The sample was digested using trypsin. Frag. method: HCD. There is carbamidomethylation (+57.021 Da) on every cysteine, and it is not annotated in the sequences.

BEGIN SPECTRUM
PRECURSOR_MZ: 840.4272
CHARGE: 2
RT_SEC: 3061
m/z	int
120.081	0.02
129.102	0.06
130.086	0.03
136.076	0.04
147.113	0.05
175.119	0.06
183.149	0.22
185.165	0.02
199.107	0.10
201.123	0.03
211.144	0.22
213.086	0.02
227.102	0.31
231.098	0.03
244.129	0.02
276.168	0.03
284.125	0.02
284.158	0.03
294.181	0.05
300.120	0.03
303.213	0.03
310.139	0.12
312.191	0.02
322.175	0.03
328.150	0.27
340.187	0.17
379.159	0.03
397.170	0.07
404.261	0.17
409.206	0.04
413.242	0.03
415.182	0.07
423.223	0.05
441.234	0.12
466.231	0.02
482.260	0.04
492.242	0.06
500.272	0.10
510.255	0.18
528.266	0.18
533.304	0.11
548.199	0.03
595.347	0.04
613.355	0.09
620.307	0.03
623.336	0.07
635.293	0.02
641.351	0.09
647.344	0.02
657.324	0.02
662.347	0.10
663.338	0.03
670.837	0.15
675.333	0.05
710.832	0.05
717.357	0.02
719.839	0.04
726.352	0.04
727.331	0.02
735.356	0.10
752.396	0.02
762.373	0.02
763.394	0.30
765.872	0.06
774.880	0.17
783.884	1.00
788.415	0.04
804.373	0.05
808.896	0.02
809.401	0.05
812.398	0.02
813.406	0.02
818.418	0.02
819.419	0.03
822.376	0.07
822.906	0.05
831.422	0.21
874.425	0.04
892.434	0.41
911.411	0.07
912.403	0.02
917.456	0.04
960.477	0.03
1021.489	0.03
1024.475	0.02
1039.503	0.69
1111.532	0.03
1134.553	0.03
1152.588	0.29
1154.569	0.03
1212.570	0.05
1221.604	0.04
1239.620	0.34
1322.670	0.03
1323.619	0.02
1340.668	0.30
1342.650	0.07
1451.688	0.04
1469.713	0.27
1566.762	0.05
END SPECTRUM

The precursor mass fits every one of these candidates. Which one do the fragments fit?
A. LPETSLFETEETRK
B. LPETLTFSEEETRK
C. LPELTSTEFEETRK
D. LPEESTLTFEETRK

A (LPETSLFETEETRK). In terms of matched b and y ions, the counts are 24 for A, 16 for B, 16 for C and 14 for D.

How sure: 99%
Ion assignments: y(1)+ = 147.113, y(2)+ = 303.213, y(3)+ = 404.261, y(4)+ = 533.304, y(5)+ = 662.347, y(6)+ = 763.394, y(7)+ = 892.434, y(8)+ = 1039.503, y(9)+ = 1152.588, y(10)+ = 1239.620, y(10)++ = 620.307, y(11)+ = 1340.668, y(11)++ = 670.837, y(12)+ = 1469.713, y(12)++ = 735.356, y(13)+ = 1566.762, y(13)++ = 783.884, b(2)+ = 211.144, b(3)+ = 340.187, b(4)+ = 441.234, b(5)+ = 528.266, b(6)+ = 641.351, b(7)+ = 788.415, b(8)+ = 917.456, y(1)-H2O+ = 129.102, y(1)-NH3+ = 130.086, y(7)-H2O+ = 874.425, y(8)-H2O+ = 1021.489, y(10)-H2O+ = 1221.604, y(12)-H2O+ = 1451.688, y(12)-H2O++ = 726.352, y(13)-H2O++ = 774.880, b(3)-H2O+ = 322.175, b(4)-H2O+ = 423.223, b(5)-H2O+ = 510.255, b(6)-H2O+ = 623.336, a(2)+ = 183.149, a(3)+ = 312.191, a(5)+ = 500.272, a(6)+ = 613.355, precursor-H2O++ = 831.422, int PE-CO = 199.107, int SL = 201.123, int ET-H2O = 213.086, int PE = 227.102, int ET = 231.098, int PET-H2O = 310.139, int PET = 328.150, int PETS = 415.182, int PETSLF = 675.333, Imm-F = 120.081